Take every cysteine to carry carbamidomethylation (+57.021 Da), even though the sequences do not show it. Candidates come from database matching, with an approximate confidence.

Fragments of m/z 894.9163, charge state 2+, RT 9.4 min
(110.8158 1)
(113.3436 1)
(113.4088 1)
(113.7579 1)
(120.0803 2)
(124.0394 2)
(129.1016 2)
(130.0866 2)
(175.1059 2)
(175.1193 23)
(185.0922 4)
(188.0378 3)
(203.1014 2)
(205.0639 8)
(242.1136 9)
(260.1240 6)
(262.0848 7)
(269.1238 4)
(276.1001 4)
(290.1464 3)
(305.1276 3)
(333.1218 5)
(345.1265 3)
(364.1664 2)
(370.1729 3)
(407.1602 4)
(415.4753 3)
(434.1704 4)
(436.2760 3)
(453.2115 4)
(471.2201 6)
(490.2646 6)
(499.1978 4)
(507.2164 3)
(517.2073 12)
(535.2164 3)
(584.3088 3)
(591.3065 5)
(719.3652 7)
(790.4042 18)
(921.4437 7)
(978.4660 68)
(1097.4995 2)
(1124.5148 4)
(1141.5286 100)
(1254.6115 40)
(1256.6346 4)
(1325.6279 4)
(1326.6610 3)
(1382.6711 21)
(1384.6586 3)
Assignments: y1 (175.1193); y2 (290.1464); y4 (490.2646); y5 (591.3065); y6 (719.3652); y7 (790.4042); y8 (921.4437); y9 (978.4660); y10 (1141.5286); y11 (1254.6115); y13 (1382.6711); b2 (203.1014); b3 (260.1240); b4 (407.1602); b6 (535.2164); y10-NH3 (1124.5148); b2-H2O (185.0922); b3-H2O (242.1136); b6-CH4SO (471.2201); b6-H2O (517.2073); a2 (175.1059); GM(ox) internal (205.0639); GM(ox)G internal (262.0848); M(ox)GA internal (276.1001); GM(ox)GA internal (333.1218)
Matches:
1. TTGM(ox)GAIYGMAQTTVDR (confidence 0.99)
PTMs: oxidation on M4
Chemical formula: C73H121N21O27S2
Precursor mass error: -0.1 ppm
Matched intensity: 84%
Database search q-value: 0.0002
Observed mass: 1787.818 Da
Order not shown by the fragments: G5-A6, T14-V15

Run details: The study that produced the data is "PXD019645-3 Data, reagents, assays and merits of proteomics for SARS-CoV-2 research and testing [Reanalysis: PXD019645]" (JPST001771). Conditions of this sample: material: cells. The proteins were cleaved with trypsin. Analysis was carried out on Orbitrap Fusion Lumos.